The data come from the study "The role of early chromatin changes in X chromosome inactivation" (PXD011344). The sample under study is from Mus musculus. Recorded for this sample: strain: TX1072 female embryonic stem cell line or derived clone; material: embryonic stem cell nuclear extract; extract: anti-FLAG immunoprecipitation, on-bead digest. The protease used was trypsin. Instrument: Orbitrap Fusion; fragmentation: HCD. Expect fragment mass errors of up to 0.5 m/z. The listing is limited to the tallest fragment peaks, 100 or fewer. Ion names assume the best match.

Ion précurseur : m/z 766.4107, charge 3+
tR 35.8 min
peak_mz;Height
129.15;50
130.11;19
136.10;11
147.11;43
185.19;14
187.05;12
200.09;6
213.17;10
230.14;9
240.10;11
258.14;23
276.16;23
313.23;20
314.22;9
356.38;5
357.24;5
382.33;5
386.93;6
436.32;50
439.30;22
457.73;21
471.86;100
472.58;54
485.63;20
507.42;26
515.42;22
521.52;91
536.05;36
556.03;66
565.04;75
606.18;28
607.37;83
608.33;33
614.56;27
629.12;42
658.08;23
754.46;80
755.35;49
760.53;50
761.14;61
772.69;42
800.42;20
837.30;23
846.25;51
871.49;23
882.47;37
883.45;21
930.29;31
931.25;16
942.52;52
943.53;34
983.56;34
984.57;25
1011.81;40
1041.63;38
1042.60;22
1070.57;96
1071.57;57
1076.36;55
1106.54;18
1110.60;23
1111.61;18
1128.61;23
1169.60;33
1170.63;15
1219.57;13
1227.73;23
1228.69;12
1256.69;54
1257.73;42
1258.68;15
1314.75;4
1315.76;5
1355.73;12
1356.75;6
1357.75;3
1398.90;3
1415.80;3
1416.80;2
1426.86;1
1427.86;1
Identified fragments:
147.11 → y1 +K
276.16 → y2 +E
439.30 → y3 +Y
607.37 → y5 +PA
754.46 → y6 +F
882.47 → y7 +K
983.56 → y8 +T
1070.57 → y9 +S
536.05 → y9^2+
1169.60 → y10 +V
1256.69 → y11 +S
629.12 → y11^2+
1355.73 → y12 +V
1426.86 → y13 +A
800.42 → b7
871.49 → b8 +A
436.32 → b8^2+
942.52 → b9 +A
471.86 → b9^2+
521.52 → b10^2+ +V
1128.61 → b11 +S
565.04 → b11^2+
1227.73 → b12 +V
614.56 → b12^2+
1314.75 → b13 +S
658.08 → b13^2+
1415.80 → b14 +T
472.58 → b14^3+
772.69 → b15^2+ +K
515.42 → b15^3+
846.25 → b16^2+ +F
930.29 → b18^2+ +PA
1011.81 → b19^2+ +Y
1076.36 → b20^2+ +E
129.15 → y1-H2O
258.14 → y2-H2O
1110.60 → b11-H2O
1041.63 → b10 or y19^2+
760.53 → p-H2O^3+
136.10 → imm(Y)
608.33 → y5 isotope
755.35 → y6 isotope
883.45 → y7 isotope
943.53 → b9 isotope
984.57 → y8 isotope
1071.57 → y9 isotope
1111.61 → b11-H2O isotope
1170.63 → y10 isotope
1228.69 → b12 isotope
1257.73 → y11 isotope
1356.75 → y12 isotope
1416.80 → b14 isotope
Possible sequences:
1) KSREDLAAAVSVSTKFPAYEK	0.99
Modified residues: none; Explained intensity: 80%; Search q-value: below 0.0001; Observed mass: 2296.210 Da